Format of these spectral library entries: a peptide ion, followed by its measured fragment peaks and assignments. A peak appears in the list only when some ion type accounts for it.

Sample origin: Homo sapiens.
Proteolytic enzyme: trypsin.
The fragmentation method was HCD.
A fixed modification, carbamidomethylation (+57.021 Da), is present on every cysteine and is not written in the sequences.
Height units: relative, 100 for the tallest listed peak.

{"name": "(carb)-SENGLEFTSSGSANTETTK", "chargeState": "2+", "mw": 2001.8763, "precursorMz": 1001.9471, "MZ": [431.152, 1183.543, 1330.613, 1082.495, 1459.652, 544.237, 995.464, 908.433, 673.278, 349.208, 374.131, 764.380, 693.341, 579.300, 851.413, 1442.637, 414.199, 656.254, 655.267, 921.391, 527.211, 248.161, 242.077, 413.142, 478.252, 1441.640, 102.055, 147.113, 1312.594, 414.126, 285.155, 526.222, 516.241, 1165.527, 1572.739, 244.092, 301.115], "int": [100, 63, 62, 58, 42, 40, 37, 32, 29, 22, 12, 12, 12, 10, 10, 10, 9, 9, 9, 8, 8, 8, 7, 7, 7, 7, 6, 6, 6, 6, 6, 6, 6, 5, 5, 3, 3], "assignment": ["b4", "y12", "y13", "y11", "y14", "b5", "y10", "y9", "b6", "y3", "b3", "y7", "y6", "y5", "y8", "y14-NH3", "internal ENGL", "b6-NH3", "b6-H2O", "b8", "b5-NH3", "y2", "b2-H2O", "b4-H2O", "y4", "y14-H2O", "imm(E)", "y1", "y13-H2O", "b4-NH3", "internal NGL", "b5-H2O", "a5", "y12-H2O", "y15", "internal EN", "internal ENG"]}
Estimated confidence: firm

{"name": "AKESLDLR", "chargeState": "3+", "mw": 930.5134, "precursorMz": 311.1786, "MZ": [288.203, 403.231, 175.119, 416.215, 385.219, 398.205, 201.124, 200.140, 271.176, 158.093, 229.118, 199.072, 430.745, 345.177, 327.166, 603.348, 183.113, 386.208, 329.183, 529.301, 516.315, 732.392, 217.082, 112.088], "int": [100, 79, 27, 18, 9, 8, 8, 8, 5, 5, 3, 3, 3, 3, 3, 3, 3, 2, 1, 1, 1, 1, 1, 1], "assignment": ["y2", "y3", "y1", "b4", "y3-H2O", "b4-H2O", "internal SL", "b2", "y2-NH3", "y1-NH3", "internal LD", "internal ES-H2O", "y7++", "internal KES", "internal KES-H2O", "y5", "b2-NH3", "y3-NH3", "b3", "b5", "y4", "y6", "internal ES", "imm(R-NH3)"]}
Estimated confidence: firm

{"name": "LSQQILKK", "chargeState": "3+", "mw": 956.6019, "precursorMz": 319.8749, "MZ": [422.768, 129.103, 216.099, 629.437, 147.113, 388.293, 612.412, 275.209, 501.379, 173.129, 457.242, 130.087, 242.187, 370.740, 344.158, 201.124, 257.198, 570.328, 198.088, 257.125, 242.151, 429.248, 439.232, 379.253, 355.235, 414.257, 214.156, 326.146, 355.273], "int": [100, 79, 58, 58, 47, 38, 37, 33, 32, 32, 29, 27, 27, 24, 23, 19, 14, 9, 7, 6, 6, 5, 5, 4, 4, 4, 3, 3, 3], "assignment": ["y7++", "y1-H2O", "internal SQ", "y5", "y1", "y3", "y5-NH3", "y2", "y4", "a2", "b4", "y1-NH3", "internal LK", "y6-NH3++", "internal SQQ", "b2", "y2-H2O", "b5", "internal SQ-H2O", "internal QQ", "internal QI", "a4", "b4-H2O", "y6++", "internal QIL", "y7-NH3++", "internal QI-CO", "internal SQQ-H2O", "internal ILK"]}
Estimated confidence: firm